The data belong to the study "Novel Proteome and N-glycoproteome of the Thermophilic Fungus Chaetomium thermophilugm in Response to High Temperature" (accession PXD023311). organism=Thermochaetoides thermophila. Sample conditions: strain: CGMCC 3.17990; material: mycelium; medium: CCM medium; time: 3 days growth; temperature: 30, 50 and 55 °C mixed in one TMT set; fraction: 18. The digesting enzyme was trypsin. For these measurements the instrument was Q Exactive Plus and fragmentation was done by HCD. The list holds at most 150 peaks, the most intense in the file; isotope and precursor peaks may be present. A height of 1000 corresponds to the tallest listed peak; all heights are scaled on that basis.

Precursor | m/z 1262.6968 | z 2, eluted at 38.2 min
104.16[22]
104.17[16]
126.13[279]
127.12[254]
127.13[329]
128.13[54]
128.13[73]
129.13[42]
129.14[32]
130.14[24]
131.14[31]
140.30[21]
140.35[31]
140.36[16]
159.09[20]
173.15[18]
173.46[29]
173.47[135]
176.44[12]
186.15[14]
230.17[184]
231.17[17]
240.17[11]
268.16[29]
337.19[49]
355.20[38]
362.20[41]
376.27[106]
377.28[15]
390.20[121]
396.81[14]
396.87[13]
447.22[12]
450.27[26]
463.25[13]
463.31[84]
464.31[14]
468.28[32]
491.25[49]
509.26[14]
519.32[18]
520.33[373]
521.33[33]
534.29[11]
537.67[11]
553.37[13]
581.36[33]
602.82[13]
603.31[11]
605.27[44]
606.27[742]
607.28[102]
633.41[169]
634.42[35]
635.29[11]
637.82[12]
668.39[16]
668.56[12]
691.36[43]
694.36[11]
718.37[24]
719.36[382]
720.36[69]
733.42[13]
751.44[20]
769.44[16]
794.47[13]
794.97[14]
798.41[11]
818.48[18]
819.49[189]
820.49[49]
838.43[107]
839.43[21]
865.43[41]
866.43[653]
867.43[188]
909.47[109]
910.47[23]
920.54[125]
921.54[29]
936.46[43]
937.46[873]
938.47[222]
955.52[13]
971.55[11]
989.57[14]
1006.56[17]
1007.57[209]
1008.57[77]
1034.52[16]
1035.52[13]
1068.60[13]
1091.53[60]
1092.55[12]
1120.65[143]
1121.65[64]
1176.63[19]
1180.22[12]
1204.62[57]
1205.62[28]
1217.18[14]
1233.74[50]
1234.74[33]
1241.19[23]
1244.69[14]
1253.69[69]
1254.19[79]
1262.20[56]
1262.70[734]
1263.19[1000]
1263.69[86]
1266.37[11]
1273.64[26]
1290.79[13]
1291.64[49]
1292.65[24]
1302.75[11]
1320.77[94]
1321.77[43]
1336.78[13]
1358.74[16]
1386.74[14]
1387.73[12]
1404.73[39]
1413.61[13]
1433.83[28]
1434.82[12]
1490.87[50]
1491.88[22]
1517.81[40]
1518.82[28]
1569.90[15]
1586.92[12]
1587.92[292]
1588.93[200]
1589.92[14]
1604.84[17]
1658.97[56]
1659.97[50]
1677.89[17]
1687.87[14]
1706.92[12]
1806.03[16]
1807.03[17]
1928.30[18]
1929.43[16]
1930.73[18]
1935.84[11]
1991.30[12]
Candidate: (tmt)-C(cam)TDIFAPGLSILSTWIGSK(tmt) - 99%
Elemental formula: C110[13C]8H188N24[15N]2O32S | Explained intensity: 89% | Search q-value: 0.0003 | From protein: Serine-type endopeptidase-like protein (CTHT_0008160, G0RZZ4)
Annotated peaks:
m/z 376.27: y1
m/z 463.31: y2
m/z 520.33: y3
m/z 633.41: y4
m/z 819.49: y5
m/z 920.54: y6
m/z 1007.57: y7
m/z 1120.65: y8
m/z 1233.74: y9
m/z 1320.77: y10
m/z 1490.87: y12
m/z 1587.92: y13
m/z 794.47: y13²⁺
m/z 1658.97: y14
m/z 1806.03: y15
m/z 390.20: b1
m/z 491.25: b2
m/z 606.27: b3
m/z 719.36: b4
m/z 866.43: b5
m/z 937.46: b6
m/z 1034.52: b7
m/z 1091.53: b8
m/z 1204.62: b9
m/z 1291.64: b10
m/z 1404.73: b11
m/z 1517.81: b12
m/z 1604.84: b13
m/z 989.57: y7-H2O
m/z 1302.75: y10-H2O
m/z 1273.64: b10-H2O
m/z 1386.74: b11-H2O
m/z 362.20: a1
m/z 463.25: a2
m/z 691.36: a4
m/z 838.43: a5
m/z 909.47: a6
m/z 1176.63: a9
m/z 1253.69: p-H2O²⁺
m/z 1262.70: p²⁺
m/z 268.16: int PGL
m/z 355.20: int PGLS
m/z 447.22: int DIFA
m/z 468.28: int PGLSI
m/z 581.36: int PGLSIL
m/z 159.09: imm. W
m/z 230.17: intact tag
m/z 126.13: reporter
m/z 127.12: reporter
m/z 127.13: reporter
m/z 128.13: reporter
m/z 128.13: reporter
m/z 129.13: reporter
m/z 129.14: reporter
m/z 130.14: reporter
m/z 131.14: reporter
m/z 231.17: intact tag M+1
m/z 377.28: y1 M+1
m/z 464.31: y2 M+1
m/z 521.33: y3 M+1
m/z 607.28: b3 M+1
m/z 634.42: y4 M+1
m/z 720.36: b4 M+1
m/z 794.97: y13²⁺ M+1
m/z 820.49: y5 M+1
m/z 839.43: a5 M+1
m/z 867.43: b5 M+1
m/z 910.47: a6 M+1
m/z 921.54: y6 M+1
m/z 938.47: b6 M+1
m/z 1008.57: y7 M+1
m/z 1035.52: b7 M+1
m/z 1121.65: y8 M+1
m/z 1205.62: b9 M+1
m/z 1234.74: y9 M+1
m/z 1254.19: p-H2O²⁺ M+1
m/z 1263.19: p²⁺ M+1
m/z 1263.69: p²⁺ M+2
m/z 1292.65: b10 M+1
m/z 1321.77: y10 M+1
m/z 1387.73: b11-H2O M+1
m/z 1491.88: y12 M+1
m/z 1518.82: b12 M+1
m/z 1588.93: y13 M+1
m/z 1589.92: y13 M+2
m/z 1659.97: y14 M+1
m/z 1807.03: y15 M+1